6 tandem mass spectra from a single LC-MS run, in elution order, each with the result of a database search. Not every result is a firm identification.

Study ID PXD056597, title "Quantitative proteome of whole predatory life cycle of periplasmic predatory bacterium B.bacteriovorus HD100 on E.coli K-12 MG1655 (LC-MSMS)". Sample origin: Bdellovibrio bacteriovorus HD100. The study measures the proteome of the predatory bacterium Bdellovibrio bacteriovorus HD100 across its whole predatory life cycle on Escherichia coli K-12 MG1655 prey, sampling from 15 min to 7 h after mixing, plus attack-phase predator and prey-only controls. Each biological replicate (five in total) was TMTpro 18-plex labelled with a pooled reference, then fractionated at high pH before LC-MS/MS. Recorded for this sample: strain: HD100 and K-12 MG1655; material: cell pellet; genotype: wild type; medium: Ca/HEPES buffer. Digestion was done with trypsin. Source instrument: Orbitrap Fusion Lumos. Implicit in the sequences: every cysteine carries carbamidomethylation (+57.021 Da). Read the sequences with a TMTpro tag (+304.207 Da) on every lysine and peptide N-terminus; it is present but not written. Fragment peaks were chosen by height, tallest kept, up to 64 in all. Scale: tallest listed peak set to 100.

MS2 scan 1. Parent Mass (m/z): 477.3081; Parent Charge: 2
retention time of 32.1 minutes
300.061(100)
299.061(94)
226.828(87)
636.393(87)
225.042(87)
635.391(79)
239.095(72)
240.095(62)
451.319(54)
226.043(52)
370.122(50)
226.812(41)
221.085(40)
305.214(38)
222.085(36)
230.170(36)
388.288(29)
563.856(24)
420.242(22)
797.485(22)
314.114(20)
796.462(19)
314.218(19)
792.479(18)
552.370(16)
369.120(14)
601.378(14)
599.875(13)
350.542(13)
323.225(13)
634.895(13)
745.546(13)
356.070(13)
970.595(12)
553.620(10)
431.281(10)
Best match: none found
Observed mass: 952.602 Da

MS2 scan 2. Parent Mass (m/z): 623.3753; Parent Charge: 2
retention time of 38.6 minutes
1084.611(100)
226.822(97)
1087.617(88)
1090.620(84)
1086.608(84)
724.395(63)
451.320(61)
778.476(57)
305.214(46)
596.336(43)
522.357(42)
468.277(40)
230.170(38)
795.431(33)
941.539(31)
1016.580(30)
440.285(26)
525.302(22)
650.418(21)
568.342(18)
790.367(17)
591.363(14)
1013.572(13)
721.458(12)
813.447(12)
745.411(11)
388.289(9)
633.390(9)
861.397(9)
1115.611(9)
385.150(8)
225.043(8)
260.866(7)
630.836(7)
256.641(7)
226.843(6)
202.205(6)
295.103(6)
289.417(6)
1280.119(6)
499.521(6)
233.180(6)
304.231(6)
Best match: not identified
Observed mass: 1244.736 Da

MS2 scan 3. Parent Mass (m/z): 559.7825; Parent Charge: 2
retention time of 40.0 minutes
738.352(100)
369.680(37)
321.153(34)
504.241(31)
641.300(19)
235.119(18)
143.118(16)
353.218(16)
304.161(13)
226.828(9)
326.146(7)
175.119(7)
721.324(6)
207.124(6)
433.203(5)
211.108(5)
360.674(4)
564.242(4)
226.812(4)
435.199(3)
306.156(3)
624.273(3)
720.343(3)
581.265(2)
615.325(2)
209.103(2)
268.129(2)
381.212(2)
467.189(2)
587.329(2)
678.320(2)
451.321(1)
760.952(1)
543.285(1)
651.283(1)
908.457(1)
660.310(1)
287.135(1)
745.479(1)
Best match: no peptide assigned
Observed mass: 1117.550 Da

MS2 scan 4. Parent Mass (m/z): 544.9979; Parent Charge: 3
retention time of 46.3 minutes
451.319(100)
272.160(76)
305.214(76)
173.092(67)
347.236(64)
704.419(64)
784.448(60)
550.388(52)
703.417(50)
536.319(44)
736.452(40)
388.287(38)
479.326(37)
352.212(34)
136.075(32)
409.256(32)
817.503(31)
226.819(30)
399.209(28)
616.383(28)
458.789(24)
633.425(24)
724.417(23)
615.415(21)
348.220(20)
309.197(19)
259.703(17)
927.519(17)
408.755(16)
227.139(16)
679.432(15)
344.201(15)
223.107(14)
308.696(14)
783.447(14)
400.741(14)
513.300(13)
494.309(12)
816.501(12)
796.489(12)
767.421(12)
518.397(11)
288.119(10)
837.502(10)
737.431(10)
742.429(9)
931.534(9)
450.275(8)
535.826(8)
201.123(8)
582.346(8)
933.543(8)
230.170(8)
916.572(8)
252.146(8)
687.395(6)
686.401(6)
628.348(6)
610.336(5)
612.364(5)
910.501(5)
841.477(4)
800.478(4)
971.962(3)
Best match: none found
Observed mass: 1631.972 Da

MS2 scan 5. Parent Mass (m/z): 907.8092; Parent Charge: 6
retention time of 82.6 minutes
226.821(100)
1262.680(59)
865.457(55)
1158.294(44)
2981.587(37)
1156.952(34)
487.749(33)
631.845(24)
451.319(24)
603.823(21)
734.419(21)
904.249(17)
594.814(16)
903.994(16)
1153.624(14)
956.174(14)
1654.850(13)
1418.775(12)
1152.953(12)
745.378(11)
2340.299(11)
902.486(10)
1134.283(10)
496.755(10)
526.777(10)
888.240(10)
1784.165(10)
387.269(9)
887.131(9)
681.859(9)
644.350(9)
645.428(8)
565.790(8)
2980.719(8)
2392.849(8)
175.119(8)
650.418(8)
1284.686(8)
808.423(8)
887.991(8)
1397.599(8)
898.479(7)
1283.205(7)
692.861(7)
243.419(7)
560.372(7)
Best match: no peptide assigned
Observed mass: 5440.812 Da

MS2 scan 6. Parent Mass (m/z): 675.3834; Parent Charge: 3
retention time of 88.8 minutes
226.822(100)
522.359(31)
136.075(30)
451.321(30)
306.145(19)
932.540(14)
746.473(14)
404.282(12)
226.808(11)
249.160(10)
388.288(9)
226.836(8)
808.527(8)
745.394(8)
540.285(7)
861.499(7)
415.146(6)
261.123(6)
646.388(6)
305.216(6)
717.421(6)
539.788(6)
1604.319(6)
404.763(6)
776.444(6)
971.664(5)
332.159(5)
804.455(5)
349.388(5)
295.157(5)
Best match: no reliable match
Observed mass: 2023.128 Da